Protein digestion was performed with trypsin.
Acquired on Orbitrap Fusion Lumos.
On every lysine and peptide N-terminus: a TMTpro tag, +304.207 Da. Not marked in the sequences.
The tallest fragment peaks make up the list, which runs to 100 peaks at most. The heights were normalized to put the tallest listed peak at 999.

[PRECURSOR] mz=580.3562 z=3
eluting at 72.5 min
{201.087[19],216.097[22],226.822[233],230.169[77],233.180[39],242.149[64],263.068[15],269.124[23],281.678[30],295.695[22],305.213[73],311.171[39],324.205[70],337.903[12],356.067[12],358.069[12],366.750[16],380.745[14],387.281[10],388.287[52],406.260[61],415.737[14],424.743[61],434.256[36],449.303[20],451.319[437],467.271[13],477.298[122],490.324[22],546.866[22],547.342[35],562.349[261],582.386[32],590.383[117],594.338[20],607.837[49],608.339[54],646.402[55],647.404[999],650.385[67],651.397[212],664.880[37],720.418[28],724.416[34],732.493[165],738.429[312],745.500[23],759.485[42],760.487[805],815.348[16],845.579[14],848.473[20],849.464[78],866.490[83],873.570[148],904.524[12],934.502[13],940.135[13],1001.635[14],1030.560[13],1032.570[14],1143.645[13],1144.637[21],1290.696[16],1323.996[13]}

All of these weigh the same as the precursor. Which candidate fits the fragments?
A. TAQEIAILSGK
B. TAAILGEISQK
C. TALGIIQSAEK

Best fit: C
Matched b and y ion counts: 3 for A, 3 for B and 11 for C.

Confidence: very high, 99%
Fragment annotation: 647.404 b4, 760.487 b5, 451.319 y1, 738.429 y4, 562.349 y2-H2O, 651.397 y3, 732.493 a5, 873.570 b6, 477.298 b2, 590.383 b3, 866.490 y5, 849.464 y5-NH3, 305.213 cleaved tag, 242.149 IQ internal, 406.260 b1, 424.743 y5-H2O^2, 281.678 y2-H2O^2, 720.418 y4-H2O, 216.097 QS internal, 449.303 a2, 848.473 y5-H2O, 201.087 AE internal, 845.579 a6, 1001.635 b7